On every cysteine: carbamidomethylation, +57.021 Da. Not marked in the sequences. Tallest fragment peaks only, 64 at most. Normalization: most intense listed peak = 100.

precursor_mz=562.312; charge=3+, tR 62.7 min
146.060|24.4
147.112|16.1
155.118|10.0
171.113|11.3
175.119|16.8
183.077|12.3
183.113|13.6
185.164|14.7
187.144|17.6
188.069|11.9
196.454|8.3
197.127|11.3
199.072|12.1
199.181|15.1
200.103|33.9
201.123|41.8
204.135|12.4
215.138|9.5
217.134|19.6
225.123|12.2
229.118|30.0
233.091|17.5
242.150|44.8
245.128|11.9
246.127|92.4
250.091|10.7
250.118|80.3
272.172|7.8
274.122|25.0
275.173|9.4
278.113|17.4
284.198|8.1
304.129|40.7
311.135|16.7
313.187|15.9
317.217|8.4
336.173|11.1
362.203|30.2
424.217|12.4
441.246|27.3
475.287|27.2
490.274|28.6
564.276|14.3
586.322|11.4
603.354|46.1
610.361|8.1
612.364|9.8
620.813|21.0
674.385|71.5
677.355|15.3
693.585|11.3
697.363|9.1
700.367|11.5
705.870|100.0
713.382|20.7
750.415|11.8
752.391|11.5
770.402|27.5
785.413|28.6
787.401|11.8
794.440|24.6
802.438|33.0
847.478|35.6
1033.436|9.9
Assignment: LQAQLSELQAQLSQK, probability 0.99
Chemical formula: C72H125N21O25
Share of listed intensity explained: 31%
Bonds covered: 11 of 14
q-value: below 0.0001
Source protein: Nuclear mitotic apparatus protein 1 (NUMA1, A0ABI0P0E9)
Location: 1587-1601
Neutral mass: 1683.914 Da
Order taken from the database: L1-Q2, L5-E7
Identified fragments: y1 (147.112), y2 (275.173), y3 (362.203), y4 (475.287), y5 (603.354), y6 (674.385), y7 (802.438), b2 (242.150), b3 (313.187), b4 (441.246), b7 (770.402), y5-NH3 (586.322), y7-NH3 (785.413), y13-H2O^2+ (713.382), b2-NH3 (225.123), b4-NH3 (424.217), b7-H2O (752.391)

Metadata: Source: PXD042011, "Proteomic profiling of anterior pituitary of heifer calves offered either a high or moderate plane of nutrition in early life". Organism of origin: Bos taurus. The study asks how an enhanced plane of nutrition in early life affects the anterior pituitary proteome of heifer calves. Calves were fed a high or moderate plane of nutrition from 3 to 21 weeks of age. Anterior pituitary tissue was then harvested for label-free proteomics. The sample: material: anterior pituitary; time: 21 weeks of age. enzyme=trypsin. The peptide ions were fragmented by HCD; the mass spectrometer was Q Exactive HF.